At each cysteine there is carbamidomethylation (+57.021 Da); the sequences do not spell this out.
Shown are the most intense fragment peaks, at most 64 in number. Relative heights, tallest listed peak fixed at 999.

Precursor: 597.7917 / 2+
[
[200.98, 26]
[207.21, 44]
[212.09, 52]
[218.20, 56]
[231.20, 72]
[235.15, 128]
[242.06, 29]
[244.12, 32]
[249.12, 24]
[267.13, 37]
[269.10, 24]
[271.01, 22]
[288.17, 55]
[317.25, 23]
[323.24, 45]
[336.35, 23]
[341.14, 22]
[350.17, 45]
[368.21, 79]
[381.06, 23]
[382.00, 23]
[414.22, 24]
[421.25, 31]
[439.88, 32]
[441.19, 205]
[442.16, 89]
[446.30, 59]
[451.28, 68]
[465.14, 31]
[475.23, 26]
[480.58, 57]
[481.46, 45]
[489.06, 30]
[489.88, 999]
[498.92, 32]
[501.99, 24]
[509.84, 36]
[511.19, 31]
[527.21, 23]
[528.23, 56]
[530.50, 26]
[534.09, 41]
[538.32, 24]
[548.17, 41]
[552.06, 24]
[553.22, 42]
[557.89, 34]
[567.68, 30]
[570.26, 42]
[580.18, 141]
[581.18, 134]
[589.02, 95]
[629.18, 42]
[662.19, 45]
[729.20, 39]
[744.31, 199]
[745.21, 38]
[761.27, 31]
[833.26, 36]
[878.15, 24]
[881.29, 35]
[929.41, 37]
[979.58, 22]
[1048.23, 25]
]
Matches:
* TDPHDTPNVAK, very strong, 99%
Modified residues: none
Formula: C50H79N15O19
Precursor mass error: +1.0 ppm
Explained intensity: 45%
Peptide ends: one end was not made by the enzyme
Fragment matches:
489.88  y9^2+
441.19  y8^2+
744.31  y7
589.02  precursor-H2O^2+
218.20  y2
528.23  y5
548.17  b5-H2O
745.21  y7 13C
881.29  y8
511.19  y5-NH3
414.22  y4-NH3
317.25  y3

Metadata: Organism: Bacillus subtilis subsp. subtilis NCIB 3610 = ATCC 6051 = DSM 10. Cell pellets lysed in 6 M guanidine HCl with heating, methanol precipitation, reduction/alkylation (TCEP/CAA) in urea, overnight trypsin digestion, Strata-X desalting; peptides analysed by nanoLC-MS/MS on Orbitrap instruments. Sample conditions: strain: NCIB 3610; material: pellicle biofilm cells; time: 32 h. Peptides were generated by digestion with trypsin. Frag. method: HCD. Fragment tolerance: 0.5 m/z.